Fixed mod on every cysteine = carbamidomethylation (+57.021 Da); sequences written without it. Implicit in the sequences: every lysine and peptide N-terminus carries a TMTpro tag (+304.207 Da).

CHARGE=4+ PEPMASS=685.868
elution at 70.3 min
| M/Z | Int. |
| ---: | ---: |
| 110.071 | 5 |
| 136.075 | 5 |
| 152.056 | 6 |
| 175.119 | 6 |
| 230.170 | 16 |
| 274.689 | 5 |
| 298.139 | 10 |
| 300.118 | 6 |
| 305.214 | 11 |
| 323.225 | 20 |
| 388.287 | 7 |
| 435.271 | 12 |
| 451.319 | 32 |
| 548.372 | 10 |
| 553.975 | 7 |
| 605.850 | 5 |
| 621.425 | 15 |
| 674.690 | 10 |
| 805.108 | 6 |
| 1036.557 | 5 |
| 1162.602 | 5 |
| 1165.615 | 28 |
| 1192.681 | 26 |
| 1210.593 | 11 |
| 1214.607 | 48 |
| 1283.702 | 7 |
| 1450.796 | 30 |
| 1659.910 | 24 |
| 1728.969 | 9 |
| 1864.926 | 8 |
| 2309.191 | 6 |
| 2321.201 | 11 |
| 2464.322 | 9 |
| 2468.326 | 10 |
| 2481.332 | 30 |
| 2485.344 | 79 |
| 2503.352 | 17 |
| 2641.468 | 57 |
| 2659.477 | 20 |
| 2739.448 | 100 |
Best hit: AEEGKS(ph)PFRDAAGDGIK (confidence 60%) or something unlisted (confidence 40%)
Neutral mass: 2739.443 Da
Identified fragments:
305.21	tag ion
451.32	y1
621.43	y3
1192.68	b6-H3PO4
1450.80	y11

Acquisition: Source organism: Mus musculus. Sample conditions: material: chondrocytes; extract: phosphopeptide enriched (Fe-NTA); fraction: 08. The proteins were cleaved with trypsin. For these measurements the instrument was Orbitrap Fusion Lumos.